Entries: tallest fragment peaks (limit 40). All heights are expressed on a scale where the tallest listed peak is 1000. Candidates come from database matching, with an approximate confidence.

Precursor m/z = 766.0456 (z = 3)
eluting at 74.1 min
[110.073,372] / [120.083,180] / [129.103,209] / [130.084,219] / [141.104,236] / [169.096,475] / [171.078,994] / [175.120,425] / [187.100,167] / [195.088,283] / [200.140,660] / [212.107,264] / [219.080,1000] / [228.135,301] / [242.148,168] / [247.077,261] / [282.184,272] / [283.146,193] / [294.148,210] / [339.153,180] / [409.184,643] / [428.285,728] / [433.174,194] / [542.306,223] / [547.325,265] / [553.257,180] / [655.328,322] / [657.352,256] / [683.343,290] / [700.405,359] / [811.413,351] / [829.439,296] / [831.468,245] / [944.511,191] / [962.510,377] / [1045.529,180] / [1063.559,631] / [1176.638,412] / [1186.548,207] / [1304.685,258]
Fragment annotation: a2 219.080 | y4 428.285 | HGVD internal 409.184 | Imm-H 110.073 | y7 700.405 | y8 829.439 | PAL internal 282.184 | b2 247.077 | y1-NH3 130.084 | y1-H2O 129.103 | Imm-F 120.083
Top candidate: DMEGVFVHGVDPALESANPAIK [0.60] or none of these [0.40]
Measured neutral mass: 2295.115 Da
Probably co-isolated: NIQLTMNGLSTALR [z=2] - y1 175.120 | b2 228.135 | y8 831.468 | y9 962.510 | y10 1063.559 | y11 1176.638

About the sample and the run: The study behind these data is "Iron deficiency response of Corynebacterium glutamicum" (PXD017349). Sample organism: Corynebacterium glutamicum ATCC 13032. Sample conditions: strain: ATCC 13032; genotype: wild type; material: cells; medium: glucose minimal medium; time: late exponential phase; treatment: regular iron; dose: 36 µM iron. The digest was prepared with trypsin. MS/MS acquired on TripleTOF 6600.